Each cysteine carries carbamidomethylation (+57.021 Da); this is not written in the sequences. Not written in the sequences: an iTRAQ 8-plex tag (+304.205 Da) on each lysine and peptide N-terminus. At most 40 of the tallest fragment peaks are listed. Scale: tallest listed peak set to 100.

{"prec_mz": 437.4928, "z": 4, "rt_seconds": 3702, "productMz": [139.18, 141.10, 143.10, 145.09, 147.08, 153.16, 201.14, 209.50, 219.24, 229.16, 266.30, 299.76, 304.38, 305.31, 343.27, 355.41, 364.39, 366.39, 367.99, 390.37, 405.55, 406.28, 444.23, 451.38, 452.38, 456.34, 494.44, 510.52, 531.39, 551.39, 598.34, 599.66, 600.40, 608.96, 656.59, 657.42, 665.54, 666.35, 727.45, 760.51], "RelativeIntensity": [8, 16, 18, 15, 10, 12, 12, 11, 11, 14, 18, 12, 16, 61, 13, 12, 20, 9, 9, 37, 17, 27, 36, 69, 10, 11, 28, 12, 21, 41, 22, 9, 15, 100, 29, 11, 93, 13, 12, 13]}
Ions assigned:
ion	m/z
y1 +K	451.38
y2 +M[Oxidation]	598.34
y2²⁺	299.76
y3 +E	727.45
y3²⁺	364.39
y5²⁺ +LM[Oxidation]	494.44
y6²⁺ +N	551.39
y7²⁺ +D	608.96
y8²⁺ +L	665.54
b2 +IL	531.39
b4 +DN	760.51
a1	390.37
y1 13C	452.38
Top candidate: ILDNLM[Oxidation]EM[Oxidation]K (99%)
Molecular formula: C61[13C]14H131N17[15N]2O23S2
Calculated mass: 1745.9517 Da
Bonds covered: 7 of 8
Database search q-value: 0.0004
Protein match: Sec1 family domain-containing protein 1 (Scfd1, Q62991)
Measured neutral mass: 1745.942 Da

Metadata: This one is from Rattus rattus. The sample: material: INS-1E insulinoma cells; strain: INS-1E. Proteins were digested with trypsin. Note that the data were acquired on LTQ Orbitrap Velos with CID fragmentation. Fragment tolerance: 0.5 m/z.